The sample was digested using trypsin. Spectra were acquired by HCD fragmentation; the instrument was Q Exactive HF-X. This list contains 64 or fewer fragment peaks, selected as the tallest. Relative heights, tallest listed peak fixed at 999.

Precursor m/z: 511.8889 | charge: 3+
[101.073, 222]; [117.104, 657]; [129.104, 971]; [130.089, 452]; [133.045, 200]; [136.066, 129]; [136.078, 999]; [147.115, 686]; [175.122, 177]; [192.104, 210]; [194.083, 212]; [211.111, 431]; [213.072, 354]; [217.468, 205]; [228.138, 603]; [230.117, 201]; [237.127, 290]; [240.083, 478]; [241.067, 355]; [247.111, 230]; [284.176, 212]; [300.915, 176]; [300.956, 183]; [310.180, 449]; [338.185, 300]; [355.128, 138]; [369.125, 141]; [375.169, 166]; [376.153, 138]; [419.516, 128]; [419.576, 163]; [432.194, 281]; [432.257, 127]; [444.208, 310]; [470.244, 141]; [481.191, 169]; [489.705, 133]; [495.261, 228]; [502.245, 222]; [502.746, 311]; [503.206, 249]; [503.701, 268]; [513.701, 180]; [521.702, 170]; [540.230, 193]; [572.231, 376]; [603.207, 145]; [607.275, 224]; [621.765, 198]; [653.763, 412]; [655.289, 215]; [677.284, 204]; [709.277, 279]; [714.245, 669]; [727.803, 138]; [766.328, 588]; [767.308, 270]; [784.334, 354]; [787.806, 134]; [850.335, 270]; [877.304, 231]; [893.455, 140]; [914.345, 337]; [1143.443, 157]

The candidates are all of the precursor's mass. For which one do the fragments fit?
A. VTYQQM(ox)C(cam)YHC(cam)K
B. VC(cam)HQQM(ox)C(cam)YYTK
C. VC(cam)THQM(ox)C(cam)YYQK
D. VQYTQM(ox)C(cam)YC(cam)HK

Final answer: D, VQYTQM(ox)C(cam)YC(cam)HK.

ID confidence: confident
Interpreted peaks: Imm-Q (101.073) | y1-H2O (129.104) | y1-NH3 (130.089) | Imm-C(cam) (133.045) | Imm-Y (136.078) | y1 (147.115) | b2-NH3 (211.111) | b2 (228.138) | y2 (284.176) | y3 (444.208) | y7-CH4SO++ (489.705) | y7++ (521.702) | y8-CH4SO++ (540.230) | y8++ (572.231) | y4 (607.275) | y9-CH4SO++ (621.765) | y9++ (653.763) | y10-NH3++ (709.277) | y5 (767.308) | y6 (914.345)